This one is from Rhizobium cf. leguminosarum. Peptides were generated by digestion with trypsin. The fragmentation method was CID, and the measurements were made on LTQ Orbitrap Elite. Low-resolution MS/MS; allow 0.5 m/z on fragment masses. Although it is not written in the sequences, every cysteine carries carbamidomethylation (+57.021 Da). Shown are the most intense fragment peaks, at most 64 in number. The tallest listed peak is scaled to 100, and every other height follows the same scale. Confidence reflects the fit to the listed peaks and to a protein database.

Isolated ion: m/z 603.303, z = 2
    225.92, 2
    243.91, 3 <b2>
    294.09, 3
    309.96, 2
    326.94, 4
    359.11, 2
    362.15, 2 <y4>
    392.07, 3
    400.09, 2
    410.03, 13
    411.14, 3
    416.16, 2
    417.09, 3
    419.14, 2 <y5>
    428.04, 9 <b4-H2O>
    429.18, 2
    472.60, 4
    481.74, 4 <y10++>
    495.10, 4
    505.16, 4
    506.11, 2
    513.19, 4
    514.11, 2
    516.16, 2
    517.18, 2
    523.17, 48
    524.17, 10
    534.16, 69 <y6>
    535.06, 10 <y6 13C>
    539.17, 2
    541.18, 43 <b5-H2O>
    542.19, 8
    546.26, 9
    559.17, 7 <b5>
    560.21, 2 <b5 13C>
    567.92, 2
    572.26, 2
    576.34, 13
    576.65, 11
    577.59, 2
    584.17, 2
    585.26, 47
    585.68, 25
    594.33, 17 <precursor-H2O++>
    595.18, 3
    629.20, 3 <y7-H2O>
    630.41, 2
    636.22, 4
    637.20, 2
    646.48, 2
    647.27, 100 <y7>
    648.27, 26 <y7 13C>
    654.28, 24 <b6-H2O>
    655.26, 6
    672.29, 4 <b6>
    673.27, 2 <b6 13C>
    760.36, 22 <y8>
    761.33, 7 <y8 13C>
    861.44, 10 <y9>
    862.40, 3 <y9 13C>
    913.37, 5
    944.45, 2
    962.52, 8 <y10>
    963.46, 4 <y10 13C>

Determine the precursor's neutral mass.
Neutral mass = 2 × (m/z − 1.00728) = 1204.591 Da.

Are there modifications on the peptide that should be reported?
Nope.

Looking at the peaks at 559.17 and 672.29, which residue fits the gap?
The distance between the peaks is 113.12, which fits the residue mass of leucine or isoleucine (L/I), 113.08.

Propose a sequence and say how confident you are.
  ENTTIIDGAGSK [99%]

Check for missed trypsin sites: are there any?
No missed cleavages.

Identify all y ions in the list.
y4, y5, y6, y7, y8, y9 and y10.